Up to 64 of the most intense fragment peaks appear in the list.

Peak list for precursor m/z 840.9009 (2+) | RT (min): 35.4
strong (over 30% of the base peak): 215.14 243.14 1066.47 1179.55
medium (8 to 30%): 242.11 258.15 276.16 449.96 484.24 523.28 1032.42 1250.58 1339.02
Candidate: LESTALGQNEDTSTSK
P(correct): 0.90
Mods: none
Mass error: +1.3 ppm
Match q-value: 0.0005
Protein match: Uncharacterized protein (THAPSDRAFT_20924, B8BRH9)
Order taken from the database: L1-E2, S3-T4, G7-D11, T12-K16
Peak identities: a2 215.14; b2 243.14; b5-H2O 484.24; y5 523.28; y10 1066.47; y11 1179.55; y12 1250.58

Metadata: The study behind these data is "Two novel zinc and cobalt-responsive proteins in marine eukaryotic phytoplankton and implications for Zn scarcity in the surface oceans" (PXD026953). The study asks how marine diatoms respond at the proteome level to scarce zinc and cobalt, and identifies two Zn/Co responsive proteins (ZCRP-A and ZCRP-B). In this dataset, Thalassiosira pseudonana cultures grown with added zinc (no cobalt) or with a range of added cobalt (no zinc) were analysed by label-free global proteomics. Sample details: organism: Thalassiosira pseudonana; strain: CCMP1335; material: whole cells; treatment: cobalt added (no zinc); time: log phase; medium: EDTA-buffered trace metal seawater medium. The proteins had been digested by trypsin. Which instrument? Q Exactive.